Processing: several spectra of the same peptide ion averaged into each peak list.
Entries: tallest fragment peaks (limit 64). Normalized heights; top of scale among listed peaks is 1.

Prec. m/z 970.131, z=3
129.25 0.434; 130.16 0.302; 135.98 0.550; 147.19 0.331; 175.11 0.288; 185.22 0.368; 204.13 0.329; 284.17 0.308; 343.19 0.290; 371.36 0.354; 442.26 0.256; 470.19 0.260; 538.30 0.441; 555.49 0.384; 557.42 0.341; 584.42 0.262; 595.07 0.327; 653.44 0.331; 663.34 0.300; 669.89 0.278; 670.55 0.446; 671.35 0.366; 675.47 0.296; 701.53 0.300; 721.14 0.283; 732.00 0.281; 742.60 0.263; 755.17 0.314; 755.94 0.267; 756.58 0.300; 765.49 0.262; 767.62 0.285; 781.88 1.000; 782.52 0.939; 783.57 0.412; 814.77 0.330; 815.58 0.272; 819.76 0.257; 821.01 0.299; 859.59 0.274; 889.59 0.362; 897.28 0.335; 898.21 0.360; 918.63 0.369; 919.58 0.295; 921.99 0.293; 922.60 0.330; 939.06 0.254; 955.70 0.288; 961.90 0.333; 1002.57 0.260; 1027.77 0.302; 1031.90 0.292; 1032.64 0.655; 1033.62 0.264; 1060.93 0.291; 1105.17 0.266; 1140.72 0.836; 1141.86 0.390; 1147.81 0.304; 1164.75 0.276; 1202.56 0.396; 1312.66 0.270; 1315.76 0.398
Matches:
#1 AM(ox)SQQTMGILSNSEVIAVNQDSQGAQGK (60%)
#2 AMSQQTM(ox)GILSNSEVIAVNQDSQGAQGK (25%)
The peaks do not settle the modification site.
Fragment assignments (top candidate):
- 147.19: y1 +K
- 204.13: y2 +G
- 675.47: y7
- 918.63: y9 +QD
- 1032.64: y10 +N
- 1202.56: y12 +AV
- 1315.76: y13 +I
- 663.34: b6
- 1164.75: b11
- 889.59: b17^2
- 939.06: b18^2 +V
- 129.25: y1-H2O
- 442.26: y5-H2O
- 1033.62: y10+i

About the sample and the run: Organism(s): Zea mays. The technique used to fragment the peptides was HCD. Expect fragment mass errors of up to 0.5 m/z.